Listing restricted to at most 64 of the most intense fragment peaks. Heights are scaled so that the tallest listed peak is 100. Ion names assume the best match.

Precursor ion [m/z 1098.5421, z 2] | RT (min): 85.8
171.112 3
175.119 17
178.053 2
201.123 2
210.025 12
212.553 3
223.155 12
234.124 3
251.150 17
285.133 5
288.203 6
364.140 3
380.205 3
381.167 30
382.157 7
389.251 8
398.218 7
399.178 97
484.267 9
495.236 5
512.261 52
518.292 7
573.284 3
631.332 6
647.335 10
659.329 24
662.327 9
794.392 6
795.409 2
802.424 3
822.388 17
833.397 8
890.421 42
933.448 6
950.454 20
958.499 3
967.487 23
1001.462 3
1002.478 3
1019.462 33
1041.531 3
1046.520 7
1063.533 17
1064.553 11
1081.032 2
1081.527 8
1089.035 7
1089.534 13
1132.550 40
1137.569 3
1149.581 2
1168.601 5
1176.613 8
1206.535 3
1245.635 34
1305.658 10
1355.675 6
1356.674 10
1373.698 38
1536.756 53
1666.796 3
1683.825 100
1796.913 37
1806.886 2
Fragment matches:
y1 175.119
HI-CO internal 223.155
a2 234.124
HI internal 251.150
FH internal 285.133
y2 288.203
b3-H2O 381.167
y3 389.251
FHI internal 398.218
b3 399.178
a4 484.267
b4-NH3 495.236
b4 512.261
y4 518.292
a5 631.332
y5 647.335
b5 659.329
b6 822.388
y7 833.397
y8 890.421
b7 950.454
y16++ 967.487
y9-H2O 1001.462
b17-NH3++ 1002.478
y9 1019.462
b8-NH3 1046.520
b8 1063.533
p-H2O++ 1089.035
p-NH3++ 1089.534
y10 1132.550
b9 1176.613
y11 1245.635
b10 1305.658
y12-H2O 1355.675
y12-NH3 1356.674
y12 1373.698
y13 1536.756
y14-NH3 1666.796
y14 1683.825
y15 1796.913
Putative peptide: NFHIFYQLLEGGEEETLR picked at isotope +1
How sure: 0.90
Theoretical neutral mass: 2194.0695 Da
Matched intensity: 89%
Bond coverage: 15 of 17
Protein: Unconventional myosin-Ic (MYO1C, O00159)
Protein's organism: Homo sapiens

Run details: This one is from Homo sapiens. Sample details: material: lung tissue; clinical group: adjacent non-malignant lung tissue; method: nanoLC-MS/MS, Q Exactive Plus, data-dependent, label-free. Peptides were generated by digestion with trypsin. Spectra were acquired by HCD fragmentation.